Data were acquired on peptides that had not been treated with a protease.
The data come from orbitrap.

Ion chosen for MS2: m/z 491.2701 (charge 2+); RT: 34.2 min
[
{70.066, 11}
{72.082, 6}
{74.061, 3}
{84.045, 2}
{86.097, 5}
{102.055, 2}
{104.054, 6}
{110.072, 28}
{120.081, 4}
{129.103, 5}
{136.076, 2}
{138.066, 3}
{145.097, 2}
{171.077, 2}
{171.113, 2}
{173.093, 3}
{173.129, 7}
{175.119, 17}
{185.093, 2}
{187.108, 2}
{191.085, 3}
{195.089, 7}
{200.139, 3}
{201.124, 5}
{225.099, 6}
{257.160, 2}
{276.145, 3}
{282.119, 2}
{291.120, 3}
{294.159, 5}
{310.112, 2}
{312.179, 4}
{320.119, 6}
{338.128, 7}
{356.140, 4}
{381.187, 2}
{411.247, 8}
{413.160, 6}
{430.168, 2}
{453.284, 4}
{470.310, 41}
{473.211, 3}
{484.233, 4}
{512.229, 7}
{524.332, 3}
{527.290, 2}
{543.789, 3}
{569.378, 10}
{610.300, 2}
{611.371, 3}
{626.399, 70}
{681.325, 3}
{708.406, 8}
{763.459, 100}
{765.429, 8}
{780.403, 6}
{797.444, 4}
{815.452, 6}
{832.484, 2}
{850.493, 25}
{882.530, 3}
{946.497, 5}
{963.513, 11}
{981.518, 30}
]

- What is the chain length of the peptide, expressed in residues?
  Peptide length = 9 residues.

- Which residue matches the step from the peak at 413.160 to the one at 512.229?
  The match is valine (V): gap 99.069, residue mass 99.068.

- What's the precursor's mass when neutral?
  By the relation M = (m/z − 1.00728) × 2, M is 980.526 Da.

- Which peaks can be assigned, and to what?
  y1 175.119, y4 470.310, y5 569.378, y6 626.399, y7 763.459, y8 850.493, b3 356.140, b4 413.160, b5 512.229, y2-NH3 257.160, y4-NH3 453.284, y8-H2O 832.484, b3-H2O 338.128, a2 191.085, a5 484.233, int. HG 195.089, int. SH 225.099, int. SHG 282.119, int. HGV 294.159, int. SHGV 381.187, imm P 70.066, imm V 72.082, imm M 104.054, imm H 110.072

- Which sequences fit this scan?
  MSHGVPVVR (near certain)

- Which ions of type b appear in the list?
  b3, b4 and b5.